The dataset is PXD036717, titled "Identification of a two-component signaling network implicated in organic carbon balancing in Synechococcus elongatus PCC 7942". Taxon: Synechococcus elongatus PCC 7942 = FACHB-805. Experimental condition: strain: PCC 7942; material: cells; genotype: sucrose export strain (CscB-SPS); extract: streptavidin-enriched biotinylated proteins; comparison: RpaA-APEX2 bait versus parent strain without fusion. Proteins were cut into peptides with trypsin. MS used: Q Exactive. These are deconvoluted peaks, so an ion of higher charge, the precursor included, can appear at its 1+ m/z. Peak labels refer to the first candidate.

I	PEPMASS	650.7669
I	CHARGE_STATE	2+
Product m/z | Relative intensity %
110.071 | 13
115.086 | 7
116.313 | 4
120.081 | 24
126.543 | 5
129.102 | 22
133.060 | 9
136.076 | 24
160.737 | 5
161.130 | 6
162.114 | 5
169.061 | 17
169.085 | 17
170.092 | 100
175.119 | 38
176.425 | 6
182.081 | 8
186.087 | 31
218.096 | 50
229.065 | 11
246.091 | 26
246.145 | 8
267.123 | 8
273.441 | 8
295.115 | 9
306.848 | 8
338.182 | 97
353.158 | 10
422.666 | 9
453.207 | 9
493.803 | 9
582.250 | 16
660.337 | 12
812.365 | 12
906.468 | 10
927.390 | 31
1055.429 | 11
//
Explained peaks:
175.119: y1
338.182: y2
453.207: y3
582.250: y4
812.365: y6
927.390: y7
1055.429: y8
246.091: b2
229.065: b2-NH3
218.096: a2
136.076: immonium Y
Peptide candidates:
1) NMQDMVEDYR	near certain
Mods: none
Chemical formula: C52H81N15O20S2
Bonds covered: 7 of 9
From protein: Keratin, type II cytoskeletal 1 (KRT1, P04264)
Position in protein: 258-267
Measured neutral mass: 1299.519 Da
Stretches of unproven order: N1-M2, M5-V6